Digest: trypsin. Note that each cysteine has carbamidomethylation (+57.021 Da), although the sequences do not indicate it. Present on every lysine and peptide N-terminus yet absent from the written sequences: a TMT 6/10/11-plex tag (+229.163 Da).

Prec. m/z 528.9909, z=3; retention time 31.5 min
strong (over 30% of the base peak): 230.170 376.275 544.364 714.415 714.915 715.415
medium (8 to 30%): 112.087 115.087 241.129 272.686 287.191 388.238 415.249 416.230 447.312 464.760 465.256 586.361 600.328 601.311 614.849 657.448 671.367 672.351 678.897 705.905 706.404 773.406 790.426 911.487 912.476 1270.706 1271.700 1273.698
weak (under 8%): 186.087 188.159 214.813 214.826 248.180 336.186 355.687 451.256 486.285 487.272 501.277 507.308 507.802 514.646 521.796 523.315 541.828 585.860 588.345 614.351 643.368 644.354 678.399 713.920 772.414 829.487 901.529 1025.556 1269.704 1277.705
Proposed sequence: GQANATRIPAK
Conf.: very strong
Modified residues: only the fixed ones | Intensity explained: 40% | Protein: Microtubule-associated protein tau (MAPT, P10636) | Residues: 481-491 | Measured neutral mass: 1583.951 Da
Peak identities: 112.09: Imm-R-NH3; 230.17: cleaved tag; 272.69: y3++; 287.19: b1; 376.28: y1; 415.25: b2; 447.31: y2; 464.76: b7++; 486.29: b3; 523.32: prec-NH3+++; 541.83: y8-NH3++; 544.36: y3; 585.86: y9++; 586.36: y9++ isotope; 600.33: b4; 643.37: a5; 657.45: y4; 671.37: b5; 772.41: b6; 911.49: b7-NH3